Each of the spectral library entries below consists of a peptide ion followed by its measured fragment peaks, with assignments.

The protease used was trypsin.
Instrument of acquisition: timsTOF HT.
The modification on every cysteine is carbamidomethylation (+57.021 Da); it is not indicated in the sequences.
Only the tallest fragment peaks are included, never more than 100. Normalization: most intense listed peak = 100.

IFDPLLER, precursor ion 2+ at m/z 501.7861
233.166(1.5%) (a2+)
304.163(1.1%) (y2+)
326.174(1.1%) (internal DPL)
376.188(3.8%) (b3+)
417.247(5.2%) (y3+)
453.269(1.0%) (internal PLLE)
530.330(6.9%) (y4+)
586.329(1.1%) (b5+)
609.381(1.3%)
610.361(3.9%) (y5-NH3+)
627.384(100.0%) (y5+)
724.397(2.0%) (y6-H2O+)
742.411(55.4%) (y6+)
889.480(27.2%) (y7+)
P(correct): 99%

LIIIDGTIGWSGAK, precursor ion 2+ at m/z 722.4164
227.176(11.4%) (b2+)
268.110(2.2%)
275.175(2.8%) (y3+)
340.260(42.9%) (b3+)
342.206(10.8%) (internal IID)
362.203(11.0%) (y4+)
369.176(4.7%)
400.237(2.4%)
425.346(5.5%)
434.248(2.0%)
453.345(12.3%) (b4+)
455.287(2.8%) (internal IIID)
462.238(4.4%)
482.263(2.6%)
500.270(5.9%)
543.284(1.6%)
548.286(6.5%) (y5+)
552.788(3.2%) (y11++)
568.365(2.7%)
568.371(5.0%) (b5+)
585.366(1.5%)
587.289(2.6%) (y6-H2O+)
590.291(7.8%)
595.352(4.7%)
596.334(1.7%)
600.327(7.9%) (y12-H2O++)
605.306(49.2%) (y6+)
605.863(2.0%)
608.322(1.9%)
652.352(2.8%)
661.325(6.5%)
661.329(8.4%)
666.378(2.5%)
708.430(9.8%) (b7-H2O+)
710.041(2.4%)
713.409(6.8%) (precursor-H2O++)
718.390(16.5%) (y7+)
718.398(3.7%)
719.384(4.6%)
726.446(4.5%) (b7+)
800.408(1.9%)
819.445(8.9%) (y8+)
821.500(2.0%)
821.516(2.4%) (b8-H2O+)
825.380(3.1%)
856.458(1.7%)
858.457(2.9%) (y9-H2O+)
876.459(61.0%) (y9+)
912.495(2.7%)
925.439(9.0%)
969.539(1.8%)
973.472(5.5%) (y10-H2O+)
991.486(100.0%) (y10+)
1086.555(5.3%) (y11-H2O+)
1104.537(2.5%)
1104.569(74.6%) (y11+)
1138.629(4.0%)
1199.616(2.7%)
1217.621(5.4%)
1217.653(56.7%) (y12+)
1339.744(5.2%)
P(correct): 99%